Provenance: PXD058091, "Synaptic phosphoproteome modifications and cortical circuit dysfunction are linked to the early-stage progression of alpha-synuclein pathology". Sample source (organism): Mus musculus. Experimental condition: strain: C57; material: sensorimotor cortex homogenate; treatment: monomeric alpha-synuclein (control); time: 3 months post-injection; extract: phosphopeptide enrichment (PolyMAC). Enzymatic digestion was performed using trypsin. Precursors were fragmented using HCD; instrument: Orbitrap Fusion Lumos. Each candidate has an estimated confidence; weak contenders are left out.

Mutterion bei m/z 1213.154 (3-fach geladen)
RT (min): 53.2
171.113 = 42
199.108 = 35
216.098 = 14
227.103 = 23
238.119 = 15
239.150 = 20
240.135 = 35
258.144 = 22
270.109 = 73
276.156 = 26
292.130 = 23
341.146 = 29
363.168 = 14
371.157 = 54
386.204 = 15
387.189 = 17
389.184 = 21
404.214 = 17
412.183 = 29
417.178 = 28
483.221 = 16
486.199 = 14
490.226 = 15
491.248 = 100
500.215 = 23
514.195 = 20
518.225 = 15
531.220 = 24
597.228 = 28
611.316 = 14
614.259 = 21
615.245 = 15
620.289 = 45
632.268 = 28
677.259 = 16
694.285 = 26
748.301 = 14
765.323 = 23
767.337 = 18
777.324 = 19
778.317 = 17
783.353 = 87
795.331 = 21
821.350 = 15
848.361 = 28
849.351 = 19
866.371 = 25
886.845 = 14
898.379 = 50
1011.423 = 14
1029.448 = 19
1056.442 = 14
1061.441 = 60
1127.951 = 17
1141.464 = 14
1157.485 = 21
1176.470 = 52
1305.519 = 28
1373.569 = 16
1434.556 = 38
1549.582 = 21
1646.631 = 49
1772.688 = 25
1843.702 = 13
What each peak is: 171.113 -> a2; 199.108 -> b2; 216.098 -> int. SQ; 227.103 -> int. PE; 238.119 -> b3-H2O; 258.144 -> y2-H2O; 270.109 -> int. PGD; 276.156 -> y2; 292.130 -> int. YQ; 341.146 -> int. PEN; 363.168 -> int. AYQ; 371.157 -> b4; 386.204 -> y3-H2O; 387.189 -> y3-NH3; 404.214 -> y3; 412.183 -> int. PENA; 417.178 -> int. PGDF; 483.221 -> int. PENAA; 490.226 -> a5; 491.248 -> y4; 500.215 -> b5-H2O; 518.225 -> b5; 531.220 -> y8^2; 614.259 -> b6-H2O; 615.245 -> b6-NH3; 620.289 -> y5; 632.268 -> b6; 694.285 -> int. PGDFNY; 767.337 -> a7; 777.324 -> b7-H2O; 783.353 -> y6; 795.331 -> b7; 848.361 -> b8-H2O; 866.371 -> b8; 886.845 -> y15-H3PO4^2; 898.379 -> y7; 1011.423 -> b9-H2O; 1061.441 -> y8; 1127.951 -> y20-H3PO4^2; 1157.485 -> b10; 1176.470 -> y9; 1305.519 -> y10; 1434.556 -> y11; 1549.582 -> y12; 1646.631 -> y13; 1772.688 -> y15-H3PO4; 1843.702 -> y16-H3PO4
Peptide: TPGDFNYAYQKPENAAGS[+79.9663]PDEEDYDYESQEK, probability 99%
Modified residues: phosphorylation on S18 | Monoisotopic mass: 3636.4366 Da | Explained intensity: 81% | Bond coverage: 19 of 30 | Protein match: Microtubule-associated protein 1B (Map1b, P14873) | Protein positions: 1860-1890 | Measured neutral mass: 3636.440 Da | Order not shown by the fragments: T1-P2, G3-D4, Y9-Q10, K11-S18, E30-K31